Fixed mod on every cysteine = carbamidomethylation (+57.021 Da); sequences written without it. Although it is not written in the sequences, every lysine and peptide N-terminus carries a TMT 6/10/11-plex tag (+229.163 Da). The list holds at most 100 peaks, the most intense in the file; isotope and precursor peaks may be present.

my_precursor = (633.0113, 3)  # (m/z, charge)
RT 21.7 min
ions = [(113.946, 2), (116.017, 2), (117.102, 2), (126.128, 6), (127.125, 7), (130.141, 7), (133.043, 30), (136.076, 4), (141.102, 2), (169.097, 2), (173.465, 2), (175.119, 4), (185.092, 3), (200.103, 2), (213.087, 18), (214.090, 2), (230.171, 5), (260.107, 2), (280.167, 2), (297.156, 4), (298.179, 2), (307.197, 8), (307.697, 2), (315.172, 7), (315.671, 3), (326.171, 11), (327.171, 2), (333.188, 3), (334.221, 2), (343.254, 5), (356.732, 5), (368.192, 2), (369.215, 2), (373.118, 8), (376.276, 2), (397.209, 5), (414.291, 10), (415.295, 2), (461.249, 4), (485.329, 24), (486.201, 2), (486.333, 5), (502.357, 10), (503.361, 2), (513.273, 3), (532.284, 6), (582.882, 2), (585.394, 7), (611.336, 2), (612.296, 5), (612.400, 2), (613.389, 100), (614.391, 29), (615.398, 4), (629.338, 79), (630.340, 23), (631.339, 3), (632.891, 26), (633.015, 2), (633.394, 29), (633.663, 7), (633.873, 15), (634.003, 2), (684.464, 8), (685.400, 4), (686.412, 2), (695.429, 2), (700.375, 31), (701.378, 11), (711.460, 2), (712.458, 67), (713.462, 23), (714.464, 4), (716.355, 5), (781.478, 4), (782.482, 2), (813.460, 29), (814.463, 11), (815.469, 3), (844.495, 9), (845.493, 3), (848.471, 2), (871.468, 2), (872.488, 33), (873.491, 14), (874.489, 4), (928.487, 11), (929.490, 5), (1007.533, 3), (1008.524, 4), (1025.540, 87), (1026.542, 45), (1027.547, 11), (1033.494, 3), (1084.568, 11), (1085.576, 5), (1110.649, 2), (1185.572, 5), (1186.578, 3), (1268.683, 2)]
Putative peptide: LAAQVCPDLAPAQASR
Probability correct: 0.99
Alternative assignments: none found
Modified residues: only the fixed ones
Calculated monoisotopic mass: 1896.0090 Da
Share of listed intensity explained: 84%
Bonds covered: 14 of 15
Protein match: AAA+ ATPase domain-containing protein (CHLRE_17g747247v5, A0A2K3CS49)
Neutral mass: 1896.012 Da
Order not fixed by the main ion series: A14-S15
Peak identities:
175.119,y1
333.188,y3
461.249,y4
532.284,y5
629.338,y6
315.172,y6++
700.375,y7
813.460,y8
928.487,y9
1025.540,y10
513.273,y10++
1185.572,y11
343.254,b1
414.291,b2
485.329,b3
613.389,b4
712.458,b5
872.488,b6
1084.568,b8
1268.683,b10
1007.533,y10-H2O
695.429,b5-NH3
585.394,a4
684.464,a5
844.495,a6
633.015,p+++
141.102,int. AP-CO
169.097,int. AP
185.092,int. PD-CO
200.103,int. AQ
213.087,int. PD
260.107,int. VC
297.156,int. PAQ
326.171,int. PDL
368.192,int. APAQ
373.118,int. CPD
397.209,int. PDLA
486.201,int. CPDL
133.043,imm C(cam)
230.171,cleaved tag
126.128,reporter ion
127.125,reporter ion
130.141,reporter ion
214.090,int. PD isotope
315.671,y6++ isotope
327.171,int. PDL isotope
415.295,b2 isotope
486.333,b3 isotope
614.391,b4 isotope
615.398,b4 2nd isotope
630.340,y6 isotope
631.339,y6 2nd isotope
701.378,y7 isotope
713.462,b5 isotope
714.464,b5 2nd isotope
814.463,y8 isotope
815.469,y8 2nd isotope
845.493,a6 isotope
873.491,b6 isotope
874.489,b6 2nd isotope
929.490,y9 isotope
1026.542,y10 isotope
1027.547,y10 2nd isotope
1085.576,b8 isotope
1186.578,y11 isotope

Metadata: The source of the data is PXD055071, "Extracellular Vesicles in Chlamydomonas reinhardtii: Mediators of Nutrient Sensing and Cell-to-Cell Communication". Sample: Chlamydomonas reinhardtii. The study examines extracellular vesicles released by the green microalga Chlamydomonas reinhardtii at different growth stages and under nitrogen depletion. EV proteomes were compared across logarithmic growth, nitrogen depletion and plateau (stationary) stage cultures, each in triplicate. Protease used: trypsin. Fragment spectra were generated by HCD and measured on Orbitrap Fusion.